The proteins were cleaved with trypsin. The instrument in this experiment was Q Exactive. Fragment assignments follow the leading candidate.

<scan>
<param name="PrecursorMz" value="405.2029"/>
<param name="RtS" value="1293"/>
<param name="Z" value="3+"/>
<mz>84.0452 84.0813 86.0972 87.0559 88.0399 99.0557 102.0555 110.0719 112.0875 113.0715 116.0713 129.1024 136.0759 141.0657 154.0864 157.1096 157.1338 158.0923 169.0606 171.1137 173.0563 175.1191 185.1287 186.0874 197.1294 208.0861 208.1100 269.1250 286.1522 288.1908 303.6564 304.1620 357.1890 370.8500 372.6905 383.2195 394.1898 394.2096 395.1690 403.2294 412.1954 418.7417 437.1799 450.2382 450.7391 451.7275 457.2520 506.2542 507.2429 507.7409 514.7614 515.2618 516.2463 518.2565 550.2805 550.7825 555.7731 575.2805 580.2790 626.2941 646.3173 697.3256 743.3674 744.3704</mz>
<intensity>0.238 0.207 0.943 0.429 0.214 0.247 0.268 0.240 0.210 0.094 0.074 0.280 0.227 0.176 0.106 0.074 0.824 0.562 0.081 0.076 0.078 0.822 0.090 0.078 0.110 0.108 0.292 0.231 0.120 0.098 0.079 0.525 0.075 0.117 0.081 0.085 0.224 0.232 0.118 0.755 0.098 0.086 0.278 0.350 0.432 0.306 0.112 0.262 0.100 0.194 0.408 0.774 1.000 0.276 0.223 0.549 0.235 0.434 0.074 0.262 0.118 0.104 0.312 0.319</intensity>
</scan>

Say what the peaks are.
175.1191 (y1), 304.1620 (y2), 403.2294 (y3), 518.2565 (y4), 575.2805 (y5), 646.3173 (y6), 743.3674 (y7), 450.2382 (y8++), 514.7614 (y9++), 550.2805 (y10++), 186.0874 (b2), 157.1096 (y1-H2O), 286.1522 (y2-H2O), 169.0606 (b2-NH3), 87.0559 (a1), 158.0923 (a2), 357.1890 (internal AER), 84.0452 (Imm-E-H2O), 88.0399 (Imm-D), 102.0555 (Imm-E), 112.0875 (Imm-R-NH3)

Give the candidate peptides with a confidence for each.
NAERPAGDVER, probability 0.99

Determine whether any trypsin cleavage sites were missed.
It has none.